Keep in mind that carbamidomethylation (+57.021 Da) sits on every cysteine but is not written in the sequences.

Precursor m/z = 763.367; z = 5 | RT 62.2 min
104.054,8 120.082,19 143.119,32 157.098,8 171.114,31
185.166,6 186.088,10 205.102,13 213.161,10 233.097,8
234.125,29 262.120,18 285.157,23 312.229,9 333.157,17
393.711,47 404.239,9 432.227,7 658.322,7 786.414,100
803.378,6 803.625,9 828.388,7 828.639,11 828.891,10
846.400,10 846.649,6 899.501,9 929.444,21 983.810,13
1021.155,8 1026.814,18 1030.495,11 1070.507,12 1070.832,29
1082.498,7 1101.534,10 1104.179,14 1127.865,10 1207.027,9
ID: VANFATMEDEEELEERPHKDWDEIIPEEQRK
Confidence: 90%
Elemental formula: C164H250N44O59S
Bonds covered: 9 of 30
Order not fixed by the main ion series: V1-A2, D9-I24, P26-K31
Interpreted peaks:
786.41,y6+
393.71,y6++
899.50,y7+ +I
983.81,y23+++
1026.81,y24+++ +E
1070.51,y25+++ +M
1104.18,y26+++ +T
1127.87,y27+++ +A
171.11,b2+ +VA
285.16,b3+ +N
432.23,b4+ +F
143.12,a2+
186.09,internal AN
205.10,internal TM-CO
233.10,internal TM
234.13,internal NF-CO
262.12,internal NF
333.16,internal ANF
104.05,imm. M
120.08,imm. F

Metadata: The analysed material came from Homo sapiens. Sample conditions: extract: whole proteome; method: triplex SILAC (light/medium/heavy), basic reversed-phase fractionation, Q Exactive; silac mix: light DMSO, medium lenalidomide 1 uM, heavy lenalidomide 10 uM; fraction: 15. Cleavage enzyme: trypsin. The data were collected using HCD fragmentation.